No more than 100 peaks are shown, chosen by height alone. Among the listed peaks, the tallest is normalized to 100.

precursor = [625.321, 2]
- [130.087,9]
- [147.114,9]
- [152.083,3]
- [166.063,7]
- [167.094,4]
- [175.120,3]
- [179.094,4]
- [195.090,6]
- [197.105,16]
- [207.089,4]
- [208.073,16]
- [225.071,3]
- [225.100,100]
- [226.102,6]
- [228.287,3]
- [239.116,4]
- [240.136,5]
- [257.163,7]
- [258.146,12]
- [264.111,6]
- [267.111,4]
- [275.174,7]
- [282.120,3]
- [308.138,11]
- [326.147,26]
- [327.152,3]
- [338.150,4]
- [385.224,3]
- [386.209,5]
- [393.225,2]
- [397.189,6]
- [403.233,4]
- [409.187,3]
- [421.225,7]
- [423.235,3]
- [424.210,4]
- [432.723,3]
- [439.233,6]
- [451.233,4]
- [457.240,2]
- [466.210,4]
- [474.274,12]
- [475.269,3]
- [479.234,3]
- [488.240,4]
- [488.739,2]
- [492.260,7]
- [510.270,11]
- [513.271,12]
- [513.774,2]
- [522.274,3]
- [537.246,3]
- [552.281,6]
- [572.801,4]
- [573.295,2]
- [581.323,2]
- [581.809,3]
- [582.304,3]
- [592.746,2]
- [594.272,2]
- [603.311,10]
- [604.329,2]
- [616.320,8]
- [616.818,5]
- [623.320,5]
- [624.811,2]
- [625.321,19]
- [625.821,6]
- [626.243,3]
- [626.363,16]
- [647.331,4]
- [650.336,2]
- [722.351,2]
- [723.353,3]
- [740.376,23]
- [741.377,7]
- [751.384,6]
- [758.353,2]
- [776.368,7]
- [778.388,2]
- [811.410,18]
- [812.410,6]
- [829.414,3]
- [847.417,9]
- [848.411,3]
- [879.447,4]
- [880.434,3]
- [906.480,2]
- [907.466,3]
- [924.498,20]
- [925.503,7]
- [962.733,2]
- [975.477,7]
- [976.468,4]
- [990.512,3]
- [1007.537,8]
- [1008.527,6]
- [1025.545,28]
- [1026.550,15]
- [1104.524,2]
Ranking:
  SHTLAHEAQQK	near certain
Modifications: none
Theoretical neutral mass: 1248.6211 Da
Cleavages seen: 10 of 10
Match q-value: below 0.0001
Source protein: acetyl-CoA C-acyltransferase (A0A8R2R375)
Protein's organism: Bombyx mori
Neutral mass: 1248.627 Da
Residues the ladder does not order: none
Peak labels: 225.100 [b2], 1025.545 [y9], 326.147 [b3], 740.376 [y6], 924.498 [y8], 625.321 [precursor 2+], 811.410 [y7], 197.105 [a2], 1026.550 [y9 isotope], 513.271 [y9 2+], 474.274 [y4], 258.146 [y2-NH3], 308.138 [b3-H2O], 510.270 [b5], 603.311 [y5], 147.114 [y1], 847.417 [b8], 130.087 [y1-NH3], 616.320 [precursor-H2O 2+], 1007.537 [y9-H2O], 975.477 [b9], 257.163 [y2-H2O], 925.503 [y8 isotope], 421.225 [b4-H2O], 776.368 [b7], 741.377 [y6 isotope], 275.174 [y2], 492.260 [b5-H2O], 1008.527 [y9-NH3], 812.410 [y7 isotope], 226.102 [b2 isotope], 625.821 [precursor 2+ isotope], 439.233 [b4], 616.818 [precursor-H2O 2+ isotope], 386.209 [y3-NH3], 466.210 [int. HEAQ], 207.089 [b2-H2O], 572.801 [y10-H2O 2+], 239.116 [int. HT], 403.233 [y3], 338.150 [int. AHE], 451.233 [int. LAHE], 424.210 [b8 2+], 267.111 [int. HE], 647.331 [b6], 488.240 [b9 2+], 385.224 [y3-H2O], 423.235 [int. HTLA], 327.152 [b3 isotope], 723.353 [y6-NH3], 581.809 [y10 2+], 829.414 [b8-H2O], 479.234 [b9-H2O 2+], 907.466 [y8-NH3], 409.187 [int. AHEA], 513.774 [y9 2+ isotope], 573.295 [y10-NH3 2+], 457.240 [y4-NH3], 758.353 [b7-H2O], 488.739 [b9 2+ isotope], 906.480 [y8-H2O]

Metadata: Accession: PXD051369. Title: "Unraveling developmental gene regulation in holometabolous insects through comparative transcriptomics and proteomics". In terms of species, the sample is from Bombyx mori. Recorded for this sample: material: whole animal; time: egg, freshly laid (white); stage: egg. The proteins had been digested by trypsin. For these measurements the instrument was Orbitrap Exploris 480 and fragmentation was done by HCD.